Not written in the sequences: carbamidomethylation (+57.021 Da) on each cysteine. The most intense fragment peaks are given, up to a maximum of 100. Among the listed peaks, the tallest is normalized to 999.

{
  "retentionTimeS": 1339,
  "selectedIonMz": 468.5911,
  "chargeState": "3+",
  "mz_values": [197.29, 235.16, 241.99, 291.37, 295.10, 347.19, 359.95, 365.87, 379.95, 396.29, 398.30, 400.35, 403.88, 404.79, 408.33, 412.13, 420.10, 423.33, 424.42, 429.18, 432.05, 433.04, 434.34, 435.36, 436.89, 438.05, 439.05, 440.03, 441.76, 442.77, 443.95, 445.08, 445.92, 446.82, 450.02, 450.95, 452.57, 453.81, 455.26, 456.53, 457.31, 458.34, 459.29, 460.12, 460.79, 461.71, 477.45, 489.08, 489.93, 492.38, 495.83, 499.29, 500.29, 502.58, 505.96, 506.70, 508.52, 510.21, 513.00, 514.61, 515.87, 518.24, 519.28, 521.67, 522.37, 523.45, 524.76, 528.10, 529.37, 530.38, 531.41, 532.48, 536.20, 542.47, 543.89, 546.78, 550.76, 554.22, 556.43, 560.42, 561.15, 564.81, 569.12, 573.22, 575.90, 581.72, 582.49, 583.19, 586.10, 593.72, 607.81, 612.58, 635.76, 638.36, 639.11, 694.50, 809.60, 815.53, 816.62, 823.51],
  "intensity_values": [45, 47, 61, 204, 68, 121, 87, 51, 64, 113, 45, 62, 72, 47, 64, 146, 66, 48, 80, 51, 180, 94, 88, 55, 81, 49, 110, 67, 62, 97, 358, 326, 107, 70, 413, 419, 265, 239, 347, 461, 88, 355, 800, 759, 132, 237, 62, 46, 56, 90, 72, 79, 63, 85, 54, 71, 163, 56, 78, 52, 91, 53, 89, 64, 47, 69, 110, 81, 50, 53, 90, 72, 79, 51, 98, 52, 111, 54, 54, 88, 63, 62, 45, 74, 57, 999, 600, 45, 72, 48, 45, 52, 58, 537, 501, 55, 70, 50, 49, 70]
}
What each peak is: 347.19 = y3 +ATR; 291.37 = y5++ +PH; 359.95 = y6++ +H; 815.53 = y7 +P; 443.95 = y8++ +A; 508.52 = y9++ +E; 581.72 = y10++ +F; 638.36 = y11++ +I; 518.24 = b4; 823.51 = b7 +APH; 412.13 = b7++; 460.79 = b8++ +P
Proposed peptides:
* KIFEAPHPHATR | 99%
Chemical formula: C64H98N20O16
Calculated monoisotopic mass: 1402.7470 Da
From protein: NAD-dependent malic enzyme, mitochondrial (MAE1, P36013)
Position in protein: 76-87
Observed mass: 1402.751 Da

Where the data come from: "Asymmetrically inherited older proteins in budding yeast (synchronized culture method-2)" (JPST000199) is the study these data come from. The biological material was derived from Saccharomyces cerevisiae. Conditions of this sample: run type: fraction series; material: mother cells; time: one synchronized cell cycle from virgin G1 cells; fraction: 23. Protease: trypsin. The spectra were recorded on LTQ Orbitrap. The fragment scans are low resolution (about ±0.5 m/z).